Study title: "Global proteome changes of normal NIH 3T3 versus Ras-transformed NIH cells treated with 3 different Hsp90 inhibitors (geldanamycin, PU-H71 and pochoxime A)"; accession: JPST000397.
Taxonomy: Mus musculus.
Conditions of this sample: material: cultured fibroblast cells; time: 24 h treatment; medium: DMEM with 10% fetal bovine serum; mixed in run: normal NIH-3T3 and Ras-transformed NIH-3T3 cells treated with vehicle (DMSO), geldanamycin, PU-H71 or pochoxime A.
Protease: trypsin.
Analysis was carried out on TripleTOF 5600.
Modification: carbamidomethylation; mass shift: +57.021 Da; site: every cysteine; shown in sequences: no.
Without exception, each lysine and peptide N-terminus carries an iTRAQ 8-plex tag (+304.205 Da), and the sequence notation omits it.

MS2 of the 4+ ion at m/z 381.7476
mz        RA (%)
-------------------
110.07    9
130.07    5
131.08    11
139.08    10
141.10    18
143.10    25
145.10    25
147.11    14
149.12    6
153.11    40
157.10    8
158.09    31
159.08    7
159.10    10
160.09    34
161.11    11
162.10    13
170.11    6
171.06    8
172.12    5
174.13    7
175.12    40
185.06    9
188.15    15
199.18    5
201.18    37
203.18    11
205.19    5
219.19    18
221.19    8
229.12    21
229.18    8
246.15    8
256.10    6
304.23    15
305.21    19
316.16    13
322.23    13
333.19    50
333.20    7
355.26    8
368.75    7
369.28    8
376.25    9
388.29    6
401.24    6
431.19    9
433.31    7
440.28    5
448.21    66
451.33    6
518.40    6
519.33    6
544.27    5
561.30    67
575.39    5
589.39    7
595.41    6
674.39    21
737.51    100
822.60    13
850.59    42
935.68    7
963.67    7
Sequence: KLILDSAR
Reliability: 0.99
Modified residues: only the fixed ones; Precursor mass error: -2.8 ppm; Source protein: Transketolase (Tkt, P40142); Residues: 543-550; Organism: Mus musculus; Order not shown by the fragments: none
Peak labels:
175.12  y1
246.15  y2
333.19  y3
448.21  y4
561.30  y5
674.39  y6
737.51  b1
850.59  b2
963.67  b3
158.09  y1-NH3
229.12  y2-NH3
316.16  y3-NH3
431.19  y4-NH3
544.27  y5-NH3
822.60  a2
935.68  a3
159.08  int SA
305.21  cleaved tag